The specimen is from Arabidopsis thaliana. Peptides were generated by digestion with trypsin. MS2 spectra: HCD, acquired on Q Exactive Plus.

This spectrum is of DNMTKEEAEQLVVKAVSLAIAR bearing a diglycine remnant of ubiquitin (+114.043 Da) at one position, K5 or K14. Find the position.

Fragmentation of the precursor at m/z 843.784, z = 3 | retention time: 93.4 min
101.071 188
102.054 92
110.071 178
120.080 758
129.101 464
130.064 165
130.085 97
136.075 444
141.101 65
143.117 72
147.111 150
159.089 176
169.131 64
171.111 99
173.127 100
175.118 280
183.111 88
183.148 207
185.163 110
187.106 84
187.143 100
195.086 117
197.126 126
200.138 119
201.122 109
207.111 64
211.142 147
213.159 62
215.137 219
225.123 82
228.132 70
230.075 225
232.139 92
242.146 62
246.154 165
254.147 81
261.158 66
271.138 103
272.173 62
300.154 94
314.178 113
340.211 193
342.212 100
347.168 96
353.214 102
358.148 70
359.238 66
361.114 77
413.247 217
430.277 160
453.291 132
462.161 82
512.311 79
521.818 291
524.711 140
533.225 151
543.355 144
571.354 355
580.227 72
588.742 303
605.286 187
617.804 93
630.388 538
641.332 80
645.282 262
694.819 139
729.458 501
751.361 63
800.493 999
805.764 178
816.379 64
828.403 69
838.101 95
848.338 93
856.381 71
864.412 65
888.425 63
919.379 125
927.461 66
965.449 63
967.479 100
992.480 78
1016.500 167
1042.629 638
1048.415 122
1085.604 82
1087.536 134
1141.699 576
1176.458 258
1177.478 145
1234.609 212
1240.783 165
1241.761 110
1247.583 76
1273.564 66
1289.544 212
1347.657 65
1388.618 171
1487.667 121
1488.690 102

The site that agrees with y10²⁺ at 571.354, y9 at 1042.629 and y10 at 1141.699 is K14 and not K5. The peptide is DNMTKEEAEQLVVK[+114.0429]AVSLAIAR; the site is K14.

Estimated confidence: near certain, 99%
Fragment matches: Imm-Q = 101.071, Imm-E = 102.054, internal AV-CO = 143.117, internal AV = 171.111, internal SL-CO = 173.127, y1 = 175.118, internal SL-H2O = 183.111, internal LV-CO = 185.163, internal VS = 187.106, internal SL = 201.122, internal LV = 213.159, b2 = 230.075, internal QL = 242.146, y2 = 246.154, internal K[+114.0429]A = 314.178, y3-NH3 = 342.212, y3 = 359.238, b3 = 361.114, y4-NH3 = 413.247, y4 = 430.277, b4 = 462.161, internal VVK[+114.0429]A = 512.311, y9²⁺ = 521.818, b9²⁺ = 524.711, y5 = 543.355, y10²⁺ = 571.354, b10-NH3²⁺ = 580.227, b10²⁺ = 588.742, y6 = 630.388, b11²⁺ = 645.282, b12²⁺ = 694.819, y7 = 729.458, y8 = 800.493, prec-NH3³⁺ = 838.101, b7 = 848.338, b8 = 919.379, y9 = 1042.629, b9 = 1048.415, y10 = 1141.699, b10 = 1176.458, b11 = 1289.544, b12 = 1388.618